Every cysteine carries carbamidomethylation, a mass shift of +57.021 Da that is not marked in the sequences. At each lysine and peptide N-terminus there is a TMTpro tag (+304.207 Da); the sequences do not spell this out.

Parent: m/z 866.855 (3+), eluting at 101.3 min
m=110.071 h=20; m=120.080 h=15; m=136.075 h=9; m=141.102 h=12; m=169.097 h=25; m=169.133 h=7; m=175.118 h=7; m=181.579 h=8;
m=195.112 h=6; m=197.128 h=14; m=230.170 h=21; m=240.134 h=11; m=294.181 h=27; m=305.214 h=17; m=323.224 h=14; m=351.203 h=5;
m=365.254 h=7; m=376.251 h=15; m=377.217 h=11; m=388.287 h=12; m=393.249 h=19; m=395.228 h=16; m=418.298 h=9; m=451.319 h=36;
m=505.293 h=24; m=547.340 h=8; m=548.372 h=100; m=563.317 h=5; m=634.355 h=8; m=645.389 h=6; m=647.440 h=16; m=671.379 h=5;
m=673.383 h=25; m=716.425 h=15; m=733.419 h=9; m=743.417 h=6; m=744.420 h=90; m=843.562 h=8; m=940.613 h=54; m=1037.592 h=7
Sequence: AEPAAPPVTPAAPALPPVVPK, probability 99%
Modifications: only the fixed ones
Formula: C110[13C]14H202N24[15N]4O31
Calculated monoisotopic mass: 2597.5442 Da
Explained intensity: 76%
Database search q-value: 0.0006
From protein: Protein PRRC2A (Prrc2a, Q7TSC1)
Neutral mass: 2597.543 Da
Stretches of unproven order: P3-A4, P6-V8, T9-L15, P17-V18
Fragment ions: 548.372 = y2, 744.420 = b5, 940.613 = y6, 451.319 = y1, 294.181 = int(PPV), 169.097 = int(PA), 673.383 = b4, 505.293 = b2, 393.249 = int(PPVV), 305.214 = tag ion, 395.228 = int(PPVT), 647.440 = y3, 376.251 = b1, 716.425 = a5, 197.128 = int(PV), 141.102 = int(PA-CO), 240.134 = int(PAA), 843.562 = y5, 1037.592 = b8, 169.133 = int(PV-CO), 195.112 = int(PP), 645.389 = a4, 563.317 = int(PPVTPA)

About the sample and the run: The biological material was derived from Mus musculus. Recorded for this sample: material: chondrocytes; extract: total protein (unenriched); fraction: 09. Digestion was done with trypsin. Tandem mass spectra were obtained on Orbitrap Fusion Lumos.